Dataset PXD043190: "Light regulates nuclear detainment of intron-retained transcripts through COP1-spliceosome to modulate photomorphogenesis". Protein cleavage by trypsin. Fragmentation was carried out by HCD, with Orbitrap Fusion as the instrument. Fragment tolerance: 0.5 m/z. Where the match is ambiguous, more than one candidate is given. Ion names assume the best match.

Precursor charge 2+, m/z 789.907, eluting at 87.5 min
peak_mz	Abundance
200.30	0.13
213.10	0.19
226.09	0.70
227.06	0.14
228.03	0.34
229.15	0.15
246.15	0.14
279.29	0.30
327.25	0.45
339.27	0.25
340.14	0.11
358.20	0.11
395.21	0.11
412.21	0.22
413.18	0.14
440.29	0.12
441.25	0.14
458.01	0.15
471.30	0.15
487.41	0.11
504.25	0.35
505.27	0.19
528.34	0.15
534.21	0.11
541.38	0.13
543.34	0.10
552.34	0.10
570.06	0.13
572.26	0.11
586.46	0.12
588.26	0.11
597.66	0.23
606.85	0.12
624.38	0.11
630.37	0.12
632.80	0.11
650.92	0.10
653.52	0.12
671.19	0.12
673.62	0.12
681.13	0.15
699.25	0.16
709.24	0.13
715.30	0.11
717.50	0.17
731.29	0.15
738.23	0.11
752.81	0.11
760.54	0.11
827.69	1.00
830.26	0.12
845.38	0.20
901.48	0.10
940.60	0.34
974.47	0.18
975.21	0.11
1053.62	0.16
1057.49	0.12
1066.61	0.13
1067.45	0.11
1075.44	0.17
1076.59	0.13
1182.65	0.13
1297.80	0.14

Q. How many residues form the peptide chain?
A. 13 residues in total.

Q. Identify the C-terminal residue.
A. Phenylalanine (F).

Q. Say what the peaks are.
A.
* 213.10 = b2
* 279.29 = y2
* 327.25 = b3
* 412.21 = a4
* 440.29 = b4
* 504.25 = y4
* 588.26 = y5-NH3
* 699.25 = b6-NH3
* 845.38 = b7
* 974.47 = b8
* 1057.49 = b9-H2O
* 1075.44 = b9
* 1076.59 = b9 isotope

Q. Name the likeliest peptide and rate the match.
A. {"VLNIFEEETPQIF": "very strong, 99%"}

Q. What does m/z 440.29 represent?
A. The signal at m/z 440.29 is annotated b4: the first 4 residues (VLNI), charge 1+.